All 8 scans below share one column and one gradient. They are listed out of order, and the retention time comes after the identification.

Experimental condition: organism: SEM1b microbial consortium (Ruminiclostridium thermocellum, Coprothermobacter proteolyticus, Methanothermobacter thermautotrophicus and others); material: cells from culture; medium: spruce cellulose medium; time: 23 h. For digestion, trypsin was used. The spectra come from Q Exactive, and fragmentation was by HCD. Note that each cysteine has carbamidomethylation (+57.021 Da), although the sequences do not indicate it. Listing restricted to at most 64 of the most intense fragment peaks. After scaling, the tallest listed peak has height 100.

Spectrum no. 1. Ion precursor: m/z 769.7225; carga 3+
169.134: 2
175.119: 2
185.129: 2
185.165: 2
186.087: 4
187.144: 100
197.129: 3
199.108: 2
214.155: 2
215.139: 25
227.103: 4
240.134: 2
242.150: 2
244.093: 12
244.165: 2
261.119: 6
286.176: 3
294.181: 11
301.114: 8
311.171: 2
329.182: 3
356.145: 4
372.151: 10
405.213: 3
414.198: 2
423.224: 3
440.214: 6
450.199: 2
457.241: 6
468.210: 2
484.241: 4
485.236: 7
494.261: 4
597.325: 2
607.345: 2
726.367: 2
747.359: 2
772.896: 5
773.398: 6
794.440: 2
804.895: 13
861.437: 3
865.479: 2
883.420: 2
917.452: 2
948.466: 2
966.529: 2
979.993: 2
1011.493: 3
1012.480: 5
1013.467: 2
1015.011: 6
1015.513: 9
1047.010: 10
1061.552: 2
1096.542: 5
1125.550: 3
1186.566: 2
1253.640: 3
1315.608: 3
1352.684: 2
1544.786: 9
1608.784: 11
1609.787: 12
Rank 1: TIAGDQLPQ[Deamidated]EKLEEM[Oxidation]LAEFK
P(correct): 95%
Peak identities:
169.134: 2 ?
175.119: 2 ?
185.129: 2 IA internal
185.165: 2 ?
186.087: 4 ?
187.144: 100 a2
197.129: 3 b2-H2O
199.108: 2 PQ[Deamidated]-CO internal
214.155: 2 QL-CO internal
215.139: 25 b2
227.103: 4 PQ[Deamidated] internal
240.134: 2 ?
242.150: 2 QL internal
244.093: 12 DQ internal
244.165: 2 ?
261.119: 6 ?
286.176: 3 b3
294.181: 11 y2
301.114: 8 GDQ internal
311.171: 2 ?
329.182: 3 ?
356.145: 4 PQ[Deamidated]E internal
372.151: 10 AGDQ internal
405.213: 3 y3-H2O
414.198: 2 GDQL internal
423.224: 3 y3
440.214: 6 b5-H2O
450.199: 2 ?
457.241: 6 ?
468.210: 2 ?
484.241: 4 PQ[Deamidated]EK internal
485.236: 7 ?
494.261: 4 y4
597.325: 2 PQ[Deamidated]EKL internal
607.345: 2 y5
726.367: 2 PQ[Deamidated]EKLE internal
747.359: 2 y12-H2O^2+
772.896: 5 y13-CH4SO^2+
773.398: 6 y13-CH4SO^2+ M+1
794.440: 2 ?
804.895: 13 y13^2+
861.437: 3 y14^2+
865.479: 2 ?
883.420: 2 y7
917.452: 2 ?
948.466: 2 y8-CH4SO
966.529: 2 ?
979.993: 2 ?
1011.493: 3 y17^2+
1012.480: 5 ?
1013.467: 2 ?
1015.011: 6 y18-CH4SO^2+
1015.513: 9 y18-CH4SO^2+ M+1
1047.010: 10 y18^2+
1061.552: 2 y9-CH4SO
1096.542: 5 ?
1125.550: 3 y9
1186.566: 2 ?
1253.640: 3 y10
1315.608: 3 ?
1352.684: 2 ?
1544.786: 9 y13-CH4SO
1608.784: 11 y13
1609.787: 12 y13 M+1
Eluted at 47.9 min

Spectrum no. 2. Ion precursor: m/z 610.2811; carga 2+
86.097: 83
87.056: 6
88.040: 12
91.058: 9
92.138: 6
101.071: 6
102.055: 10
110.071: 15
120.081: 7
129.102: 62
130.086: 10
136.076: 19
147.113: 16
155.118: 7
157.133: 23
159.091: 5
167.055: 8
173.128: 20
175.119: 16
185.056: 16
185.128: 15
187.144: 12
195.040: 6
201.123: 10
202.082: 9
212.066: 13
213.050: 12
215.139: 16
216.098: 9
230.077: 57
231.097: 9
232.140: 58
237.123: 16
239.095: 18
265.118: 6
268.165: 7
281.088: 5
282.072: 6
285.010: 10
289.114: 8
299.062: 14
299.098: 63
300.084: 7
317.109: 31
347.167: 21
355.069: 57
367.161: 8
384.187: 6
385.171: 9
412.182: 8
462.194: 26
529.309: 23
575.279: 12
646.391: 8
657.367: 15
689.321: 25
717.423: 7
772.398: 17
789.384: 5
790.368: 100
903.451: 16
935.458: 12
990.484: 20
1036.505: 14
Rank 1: DNSITNIDN[Deamidated]GR
P(correct): 99%
Peak identities:
86.097: 83 imm(L/I)
87.056: 6 imm(N)
88.040: 12 a1
91.058: 9 ?
92.138: 6 ?
101.071: 6 ?
102.055: 10 ?
110.071: 15 ?
120.081: 7 ?
129.102: 62 ?
130.086: 10 ?
136.076: 19 ?
147.113: 16 ?
155.118: 7 ?
157.133: 23 ?
159.091: 5 ?
167.055: 8 ?
173.128: 20 SI-CO internal
175.119: 16 y1
185.056: 16 ?
185.128: 15 ?
187.144: 12 IT-CO internal
195.040: 6 ?
201.123: 10 SI internal
202.082: 9 a2
212.066: 13 b2-H2O
213.050: 12 b2-NH3
215.139: 16 IT internal
216.098: 9 TN internal
230.077: 57 b2
231.097: 9 ?
232.140: 58 y2
237.123: 16 ?
239.095: 18 ?
265.118: 6 ?
268.165: 7 ?
281.088: 5 ?
282.072: 6 ?
285.010: 10 ?
289.114: 8 a3
299.062: 14 ?
299.098: 63 b3-H2O
300.084: 7 b3-NH3
317.109: 31 b3
347.167: 21 y3
355.069: 57 ?
367.161: 8 ?
384.187: 6 ?
385.171: 9 ?
412.182: 8 b4-H2O
462.194: 26 y4
529.309: 23 ?
575.279: 12 y5
646.391: 8 ?
657.367: 15 ?
689.321: 25 y6
717.423: 7 ?
772.398: 17 ?
789.384: 5 ?
790.368: 100 y7
903.451: 16 y8
935.458: 12 ?
990.484: 20 y9
1036.505: 14 ?
Eluted at 20.6 min

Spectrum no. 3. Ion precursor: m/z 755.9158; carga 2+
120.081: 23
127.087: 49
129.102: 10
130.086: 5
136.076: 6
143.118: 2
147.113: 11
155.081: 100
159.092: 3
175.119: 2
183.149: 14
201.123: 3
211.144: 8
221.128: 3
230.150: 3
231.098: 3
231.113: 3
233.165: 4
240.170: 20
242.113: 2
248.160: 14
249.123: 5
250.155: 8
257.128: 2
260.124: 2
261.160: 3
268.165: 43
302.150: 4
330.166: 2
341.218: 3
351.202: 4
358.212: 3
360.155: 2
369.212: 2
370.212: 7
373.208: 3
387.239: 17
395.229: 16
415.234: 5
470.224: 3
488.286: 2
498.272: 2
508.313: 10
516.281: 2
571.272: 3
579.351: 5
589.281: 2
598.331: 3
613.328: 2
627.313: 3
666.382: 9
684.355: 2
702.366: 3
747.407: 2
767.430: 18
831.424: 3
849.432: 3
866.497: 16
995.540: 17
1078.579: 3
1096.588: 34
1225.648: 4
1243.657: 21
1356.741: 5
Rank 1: GPLFTEVTSALFTK
P(correct): 99%
Peak identities:
120.081: 23 imm(F)
127.087: 49 a2
129.102: 10 y1-H2O
130.086: 5 y1-NH3
136.076: 6 ?
143.118: 2 ?
147.113: 11 y1
155.081: 100 b2
159.092: 3 ?
175.119: 2 ?
183.149: 14 PL-CO internal
201.123: 3 VT internal
211.144: 8 PL internal
221.128: 3 FT-CO internal
230.150: 3 y2-H2O
231.098: 3 TE internal
231.113: 3 FT-H2O internal
233.165: 4 LF-CO internal
240.170: 20 a3
242.113: 2 TSA-H2O internal
248.160: 14 y2
249.123: 5 FT internal
250.155: 8 b3-H2O
257.128: 2 ?
260.124: 2 TSA internal
261.160: 3 LF internal
268.165: 43 b3
302.150: 4 ?
330.166: 2 TEV internal
341.218: 3 ?
351.202: 4 ?
358.212: 3 PLF internal
360.155: 2 ?
369.212: 2 ?
370.212: 7 ?
373.208: 3 TSAL internal
387.239: 17 a4
395.229: 16 y3
415.234: 5 b4
470.224: 3 ?
488.286: 2 a5
498.272: 2 y9^2+
508.313: 10 y4
516.281: 2 b5
571.272: 3 ?
579.351: 5 y5
589.281: 2 ?
598.331: 3 ?
613.328: 2 y11-H2O^2+
627.313: 3 b6-H2O
666.382: 9 y6
684.355: 2 ?
702.366: 3 ?
747.407: 2 ?
767.430: 18 y7
831.424: 3 ?
849.432: 3 ?
866.497: 16 y8
995.540: 17 y9
1078.579: 3 y10-H2O
1096.588: 34 y10
1225.648: 4 y11-H2O
1243.657: 21 y11
1356.741: 5 y12
Eluted at 58.2 min

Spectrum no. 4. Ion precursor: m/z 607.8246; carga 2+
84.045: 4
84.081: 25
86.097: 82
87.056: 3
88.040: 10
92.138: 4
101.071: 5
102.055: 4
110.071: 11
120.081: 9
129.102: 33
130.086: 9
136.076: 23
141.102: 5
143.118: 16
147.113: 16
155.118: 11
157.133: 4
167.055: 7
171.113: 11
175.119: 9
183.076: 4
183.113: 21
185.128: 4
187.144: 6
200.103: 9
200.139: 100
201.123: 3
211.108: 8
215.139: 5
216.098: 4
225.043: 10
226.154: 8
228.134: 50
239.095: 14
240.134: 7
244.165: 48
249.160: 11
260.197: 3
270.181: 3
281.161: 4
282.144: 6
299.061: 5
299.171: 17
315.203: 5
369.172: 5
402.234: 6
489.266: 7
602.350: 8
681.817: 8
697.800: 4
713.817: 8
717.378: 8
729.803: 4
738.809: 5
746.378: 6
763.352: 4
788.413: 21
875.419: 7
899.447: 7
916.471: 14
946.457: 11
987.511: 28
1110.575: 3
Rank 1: NLAQAN[Deamidated]LSSAPK
P(correct): 99%
Peak identities:
84.045: 4 imm(Q-NH3)
84.081: 25 imm(K-NH3)
86.097: 82 imm(L/I)
87.056: 3 a1
88.040: 10 ?
92.138: 4 ?
101.071: 5 imm(Q)
102.055: 4 ?
110.071: 11 ?
120.081: 9 ?
129.102: 33 y1-H2O
130.086: 9 y1-NH3
136.076: 23 ?
141.102: 5 ?
143.118: 16 ?
147.113: 16 y1
155.118: 11 ?
157.133: 4 LA-CO internal
167.055: 7 ?
171.113: 11 ?
175.119: 9 ?
183.076: 4 ?
183.113: 21 LS-H2O internal
185.128: 4 LA internal
187.144: 6 ?
200.103: 9 AQ internal
200.139: 100 a2
201.123: 3 LS internal
211.108: 8 b2-NH3
215.139: 5 ?
216.098: 4 ?
225.043: 10 ?
226.154: 8 y2-H2O
228.134: 50 b2
239.095: 14 ?
240.134: 7 ?
244.165: 48 y2
249.160: 11 ?
260.197: 3 ?
270.181: 3 ?
281.161: 4 b3-H2O
282.144: 6 b3-NH3
299.061: 5 ?
299.171: 17 b3
315.203: 5 y3
369.172: 5 ?
402.234: 6 y4
489.266: 7 y5
602.350: 8 y6
681.817: 8 ?
697.800: 4 ?
713.817: 8 ?
717.378: 8 y7
729.803: 4 ?
738.809: 5 ?
746.378: 6 ?
763.352: 4 ?
788.413: 21 y8
875.419: 7 ?
899.447: 7 y9-NH3
916.471: 14 y9
946.457: 11 ?
987.511: 28 y10
1110.575: 3 ?
Eluted at 20.7 min

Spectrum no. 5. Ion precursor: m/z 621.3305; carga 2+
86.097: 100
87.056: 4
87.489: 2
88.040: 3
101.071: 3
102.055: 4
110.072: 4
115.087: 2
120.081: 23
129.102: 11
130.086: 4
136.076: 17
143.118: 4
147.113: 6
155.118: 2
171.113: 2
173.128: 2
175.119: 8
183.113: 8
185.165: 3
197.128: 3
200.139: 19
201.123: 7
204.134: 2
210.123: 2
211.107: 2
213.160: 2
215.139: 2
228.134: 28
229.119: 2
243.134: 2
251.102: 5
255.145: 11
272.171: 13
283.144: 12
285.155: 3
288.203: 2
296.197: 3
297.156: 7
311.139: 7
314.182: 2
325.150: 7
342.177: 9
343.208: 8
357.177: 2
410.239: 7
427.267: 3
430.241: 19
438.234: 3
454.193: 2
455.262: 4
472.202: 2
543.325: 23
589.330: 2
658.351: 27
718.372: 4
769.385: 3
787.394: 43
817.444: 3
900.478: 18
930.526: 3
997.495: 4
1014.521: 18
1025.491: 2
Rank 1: GGINLEDISAPR
P(correct): 99%
Peak identities:
86.097: 100 imm(L/I)
87.056: 4 a2
87.489: 2 ?
88.040: 3 imm(D)
101.071: 3 ?
102.055: 4 imm(E)
110.072: 4 ?
115.087: 2 ?
120.081: 23 ?
129.102: 11 ?
130.086: 4 ?
136.076: 17 ?
143.118: 4 GI-CO internal
147.113: 6 ?
155.118: 2 ?
171.113: 2 GI internal
173.128: 2 IS-CO internal
175.119: 8 y1
183.113: 8 IS-H2O internal
185.165: 3 ?
197.128: 3 ?
200.139: 19 a3
201.123: 7 IS internal
204.134: 2 ?
210.123: 2 b3-H2O
211.107: 2 ?
213.160: 2 ?
215.139: 2 LE-CO internal
228.134: 28 b3
229.119: 2 DI internal
243.134: 2 LE internal
251.102: 5 ?
255.145: 11 y2-NH3
272.171: 13 y2
283.144: 12 ?
285.155: 3 GIN internal
288.203: 2 ?
296.197: 3 ?
297.156: 7 ?
311.139: 7 ?
314.182: 2 a4
325.150: 7 b4-NH3
342.177: 9 b4
343.208: 8 y3
357.177: 2 NLE internal
410.239: 7 ?
427.267: 3 a5
430.241: 19 y4
438.234: 3 b5-NH3
454.193: 2 ?
455.262: 4 b5
472.202: 2 NLED internal
543.325: 23 y5
589.330: 2 ?
658.351: 27 y6
718.372: 4 ?
769.385: 3 y7-H2O
787.394: 43 y7
817.444: 3 ?
900.478: 18 y8
930.526: 3 ?
997.495: 4 y9-NH3
1014.521: 18 y9
1025.491: 2 ?
Eluted at 34.8 min

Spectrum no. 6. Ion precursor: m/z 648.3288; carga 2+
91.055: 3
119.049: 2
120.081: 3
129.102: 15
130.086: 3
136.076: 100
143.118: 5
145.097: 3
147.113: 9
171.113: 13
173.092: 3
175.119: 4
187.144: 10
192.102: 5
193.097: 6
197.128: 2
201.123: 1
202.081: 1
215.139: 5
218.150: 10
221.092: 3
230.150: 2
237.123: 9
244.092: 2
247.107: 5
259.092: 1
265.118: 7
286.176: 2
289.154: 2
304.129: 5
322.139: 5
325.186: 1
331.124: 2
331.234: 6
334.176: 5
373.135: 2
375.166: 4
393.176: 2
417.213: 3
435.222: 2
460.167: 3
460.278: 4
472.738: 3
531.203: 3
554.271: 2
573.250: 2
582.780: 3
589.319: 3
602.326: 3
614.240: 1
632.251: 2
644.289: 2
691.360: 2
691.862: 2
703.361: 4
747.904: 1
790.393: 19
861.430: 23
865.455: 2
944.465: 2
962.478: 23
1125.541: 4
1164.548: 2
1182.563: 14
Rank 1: IGYTASNEQ[Deamidated]IAK
P(correct): 99%
Peak identities:
91.055: 3 ?
119.049: 2 ?
120.081: 3 ?
129.102: 15 y1-H2O
130.086: 3 y1-NH3
136.076: 100 imm(Y)
143.118: 5 a2
145.097: 3 TA-CO internal
147.113: 9 y1
171.113: 13 b2
173.092: 3 TA internal
175.119: 4 ?
187.144: 10 ?
192.102: 5 ?
193.097: 6 GY-CO internal
197.128: 2 ?
201.123: 1 y2-NH3
202.081: 1 SN internal
215.139: 5 ?
218.150: 10 y2
221.092: 3 GY internal
230.150: 2 ?
237.123: 9 YT-CO internal
244.092: 2 NE internal
247.107: 5 YT-H2O internal
259.092: 1 EQ[Deamidated] internal
265.118: 7 YT internal
286.176: 2 ?
289.154: 2 ?
304.129: 5 GYT-H2O internal
322.139: 5 GYT internal
325.186: 1 ?
331.124: 2 SNE internal
331.234: 6 y3
334.176: 5 b3
373.135: 2 NEQ[Deamidated] internal
375.166: 4 ?
393.176: 2 GYTA internal
417.213: 3 b4-H2O
435.222: 2 b4
460.167: 3 SNEQ[Deamidated] internal
460.278: 4 y4
472.738: 3 y9-H2O^2+
531.203: 3 ?
554.271: 2 y10-H2O^2+
573.250: 2 ?
582.780: 3 y11-H2O^2+
589.319: 3 y5
602.326: 3 ?
614.240: 1 ?
632.251: 2 ?
644.289: 2 ?
691.360: 2 ?
691.862: 2 ?
703.361: 4 y6
747.904: 1 ?
790.393: 19 y7
861.430: 23 y8
865.455: 2 ?
944.465: 2 y9-H2O
962.478: 23 y9
1125.541: 4 y10
1164.548: 2 y11-H2O
1182.563: 14 y11
Eluted at 19.5 min

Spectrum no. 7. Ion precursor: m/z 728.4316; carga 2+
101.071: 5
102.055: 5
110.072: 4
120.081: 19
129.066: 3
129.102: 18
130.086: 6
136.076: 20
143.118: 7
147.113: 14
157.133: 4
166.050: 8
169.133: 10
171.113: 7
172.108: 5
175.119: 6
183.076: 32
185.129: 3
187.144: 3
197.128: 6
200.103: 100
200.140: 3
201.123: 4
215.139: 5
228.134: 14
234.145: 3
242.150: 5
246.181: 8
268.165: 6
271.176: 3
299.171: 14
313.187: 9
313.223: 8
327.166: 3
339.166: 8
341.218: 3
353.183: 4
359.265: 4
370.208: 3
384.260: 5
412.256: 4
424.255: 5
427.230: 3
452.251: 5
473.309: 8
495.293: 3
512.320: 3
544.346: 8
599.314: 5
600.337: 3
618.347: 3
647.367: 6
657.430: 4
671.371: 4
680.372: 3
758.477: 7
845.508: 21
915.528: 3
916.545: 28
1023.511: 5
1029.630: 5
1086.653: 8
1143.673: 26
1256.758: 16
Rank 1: AQLGGLASTLANIVK
P(correct): 99%
Peak identities:
101.071: 5 imm(Q)
102.055: 5 ?
110.072: 4 ?
120.081: 19 ?
129.066: 3 ?
129.102: 18 y1-H2O
130.086: 6 y1-NH3
136.076: 20 ?
143.118: 7 LG-CO internal
147.113: 14 y1
157.133: 4 LA-CO internal
166.050: 8 ?
169.133: 10 ?
171.113: 7 LG internal
172.108: 5 a2
175.119: 6 ?
183.076: 32 b2-NH3
185.129: 3 LA internal
187.144: 3 TL-CO internal
197.128: 6 TL-H2O internal
200.103: 100 b2
200.140: 3 NI-CO internal
201.123: 4 ?
215.139: 5 TL internal
228.134: 14 NI internal
234.145: 3 ?
242.150: 5 QL internal
246.181: 8 y2
268.165: 6 ?
271.176: 3 ?
299.171: 14 QLG internal
313.187: 9 b3
313.223: 8 ?
327.166: 3 ?
339.166: 8 ?
341.218: 3 LGGL internal
353.183: 4 b4-NH3
359.265: 4 y3
370.208: 3 b4
384.260: 5 ?
412.256: 4 LANI internal
424.255: 5 ?
427.230: 3 b5
452.251: 5 ?
473.309: 8 y4
495.293: 3 ?
512.320: 3 ?
544.346: 8 y5
599.314: 5 ?
600.337: 3 ?
618.347: 3 ?
647.367: 6 ?
657.430: 4 y6
671.371: 4 ?
680.372: 3 b8-H2O
758.477: 7 y7
845.508: 21 y8
915.528: 3 ?
916.545: 28 y9
1023.511: 5 ?
1029.630: 5 y10
1086.653: 8 y11
1143.673: 26 y12
1256.758: 16 y13
Eluted at 53.3 min

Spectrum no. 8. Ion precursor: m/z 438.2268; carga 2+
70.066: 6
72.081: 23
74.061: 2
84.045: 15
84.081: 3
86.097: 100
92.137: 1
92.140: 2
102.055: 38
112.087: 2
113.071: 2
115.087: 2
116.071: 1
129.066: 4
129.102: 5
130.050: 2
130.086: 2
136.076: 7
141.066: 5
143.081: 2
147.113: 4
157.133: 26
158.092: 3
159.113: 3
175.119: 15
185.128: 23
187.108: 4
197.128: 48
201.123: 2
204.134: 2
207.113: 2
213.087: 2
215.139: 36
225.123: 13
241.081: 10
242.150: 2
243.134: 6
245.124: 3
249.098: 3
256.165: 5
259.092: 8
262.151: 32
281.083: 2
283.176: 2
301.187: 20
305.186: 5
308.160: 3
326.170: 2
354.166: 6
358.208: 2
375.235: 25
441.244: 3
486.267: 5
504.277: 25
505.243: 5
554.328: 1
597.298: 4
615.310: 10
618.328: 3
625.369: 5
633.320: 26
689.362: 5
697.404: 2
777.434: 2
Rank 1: ELEQ[Deamidated]LSR
P(correct): 99%
Peak identities:
70.066: 6 ?
72.081: 23 ?
74.061: 2 ?
84.045: 15 imm(E-H2O)
84.081: 3 ?
86.097: 100 imm(L/I)
92.137: 1 ?
92.140: 2 ?
102.055: 38 a1
112.087: 2 imm(R-NH3)
113.071: 2 ?
115.087: 2 ?
116.071: 1 ?
129.066: 4 ?
129.102: 5 ?
130.050: 2 ?
130.086: 2 ?
136.076: 7 ?
141.066: 5 ?
143.081: 2 ?
147.113: 4 ?
157.133: 26 ?
158.092: 3 y1-NH3
159.113: 3 ?
175.119: 15 y1
185.128: 23 ?
187.108: 4 ?
197.128: 48 ?
201.123: 2 LS internal
204.134: 2 ?
207.113: 2 ?
213.087: 2 ?
215.139: 36 a2
225.123: 13 b2-H2O
241.081: 10 EQ[Deamidated]-H2O internal
242.150: 2 ?
243.134: 6 b2
245.124: 3 y2-NH3
249.098: 3 ?
256.165: 5 ?
259.092: 8 EQ[Deamidated] internal
262.151: 32 y2
281.083: 2 ?
283.176: 2 ?
301.187: 20 ?
305.186: 5 ?
308.160: 3 y5-H2O^2+
326.170: 2 ?
354.166: 6 b3-H2O
358.208: 2 y3-NH3
375.235: 25 y3
441.244: 3 ?
486.267: 5 y4-H2O
504.277: 25 y4
505.243: 5 ?
554.328: 1 ?
597.298: 4 ?
615.310: 10 y5-H2O
618.328: 3 ?
625.369: 5 ?
633.320: 26 y5
689.362: 5 ?
697.404: 2 ?
777.434: 2 ?
Eluted at 17.7 min